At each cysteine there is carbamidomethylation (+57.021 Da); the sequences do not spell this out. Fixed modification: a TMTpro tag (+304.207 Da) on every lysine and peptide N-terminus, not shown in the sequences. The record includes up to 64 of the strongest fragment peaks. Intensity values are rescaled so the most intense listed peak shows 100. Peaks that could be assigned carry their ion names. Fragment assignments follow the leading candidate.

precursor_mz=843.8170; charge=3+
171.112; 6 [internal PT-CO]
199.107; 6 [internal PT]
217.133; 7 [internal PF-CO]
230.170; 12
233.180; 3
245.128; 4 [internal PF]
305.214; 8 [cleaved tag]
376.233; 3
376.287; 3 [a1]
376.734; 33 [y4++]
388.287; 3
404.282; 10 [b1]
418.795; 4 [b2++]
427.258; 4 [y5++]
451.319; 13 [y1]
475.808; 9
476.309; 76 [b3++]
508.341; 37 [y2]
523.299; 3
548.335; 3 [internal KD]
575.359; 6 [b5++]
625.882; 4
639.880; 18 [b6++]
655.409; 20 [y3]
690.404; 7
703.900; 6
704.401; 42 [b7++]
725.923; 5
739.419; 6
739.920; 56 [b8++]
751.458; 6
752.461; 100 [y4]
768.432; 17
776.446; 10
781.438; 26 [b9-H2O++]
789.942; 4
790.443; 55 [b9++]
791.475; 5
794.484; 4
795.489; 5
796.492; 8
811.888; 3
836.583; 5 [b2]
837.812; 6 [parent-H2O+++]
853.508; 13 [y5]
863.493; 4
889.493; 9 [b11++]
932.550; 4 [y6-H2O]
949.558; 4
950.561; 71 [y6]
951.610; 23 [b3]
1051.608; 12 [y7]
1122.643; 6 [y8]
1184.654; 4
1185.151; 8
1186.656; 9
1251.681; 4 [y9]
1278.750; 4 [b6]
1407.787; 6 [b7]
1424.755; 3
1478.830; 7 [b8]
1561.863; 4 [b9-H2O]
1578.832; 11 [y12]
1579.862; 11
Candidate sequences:
1) VKDPTEEATPTPFGK (99%)
Modifications: only the fixed ones | Formula: C96[13C]21H188N20[15N]6O34 | Error: -0.6 ppm | Explained intensity: 81% | From protein: Rab3 GTPase-activating protein non-catalytic subunit (RAB3GAP2, Q9H2M9) | Location: 1234-1248 | Organism: Homo sapiens | Neutral mass: 2528.429 Da

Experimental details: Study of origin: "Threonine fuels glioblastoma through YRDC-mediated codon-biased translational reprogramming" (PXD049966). Species sampled: Homo sapiens. Experimental condition: strain: GSC456; material: glioblastoma stem cells; health: glioblastoma; fraction: 04. Protease used: trypsin. For these measurements the instrument was Orbitrap Fusion Lumos and fragmentation was done by HCD.